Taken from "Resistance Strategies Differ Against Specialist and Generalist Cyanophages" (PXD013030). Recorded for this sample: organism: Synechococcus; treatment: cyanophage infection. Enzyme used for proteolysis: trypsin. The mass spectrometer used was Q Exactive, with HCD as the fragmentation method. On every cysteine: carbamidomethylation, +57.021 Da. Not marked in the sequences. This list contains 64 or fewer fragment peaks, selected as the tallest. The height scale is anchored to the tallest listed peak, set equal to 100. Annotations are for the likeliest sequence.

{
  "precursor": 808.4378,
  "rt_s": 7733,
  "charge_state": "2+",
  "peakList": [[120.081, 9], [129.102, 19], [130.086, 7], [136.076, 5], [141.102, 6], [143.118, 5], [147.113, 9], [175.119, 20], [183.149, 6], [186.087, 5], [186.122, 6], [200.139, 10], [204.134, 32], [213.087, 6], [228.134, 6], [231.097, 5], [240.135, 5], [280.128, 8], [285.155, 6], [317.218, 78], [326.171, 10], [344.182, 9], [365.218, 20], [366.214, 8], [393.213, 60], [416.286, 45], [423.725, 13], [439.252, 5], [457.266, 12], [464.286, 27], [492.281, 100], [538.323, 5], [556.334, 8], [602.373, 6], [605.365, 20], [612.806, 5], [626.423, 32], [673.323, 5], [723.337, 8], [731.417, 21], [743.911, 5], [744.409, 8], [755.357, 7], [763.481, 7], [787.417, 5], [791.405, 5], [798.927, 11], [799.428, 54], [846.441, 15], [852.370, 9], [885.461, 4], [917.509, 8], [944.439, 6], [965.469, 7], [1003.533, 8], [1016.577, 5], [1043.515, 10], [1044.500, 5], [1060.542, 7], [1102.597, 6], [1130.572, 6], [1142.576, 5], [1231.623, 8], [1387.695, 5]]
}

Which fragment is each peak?
175.119 [y1 +R], 602.373 [y5], 731.417 [y6 +E], 846.441 [y7 +D], 423.725 [y7^2+], 1060.542 [y9 +VD], 743.911 [y13^2+], 231.097 [b2 +ET], 344.182 [b3 +I], 457.266 [b4 +L], 556.334 [b5 +V], 885.461 [b8 +VDD], 944.439 [y8-NH3], 1043.515 [y9-NH3], 1142.576 [y10-NH3], 213.087 [b2-H2O], 326.171 [b3-H2O], 439.252 [b4-H2O], 538.323 [b5-H2O], 799.428 [precursor-H2O^2+], 744.409 [y13^2+ 13C]

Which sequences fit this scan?
ETILVVDDEASIRR (high)

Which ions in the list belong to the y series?
y1, y5, y6, y7, y9 and y13.

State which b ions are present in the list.
b2, b3, b4, b5 and b8.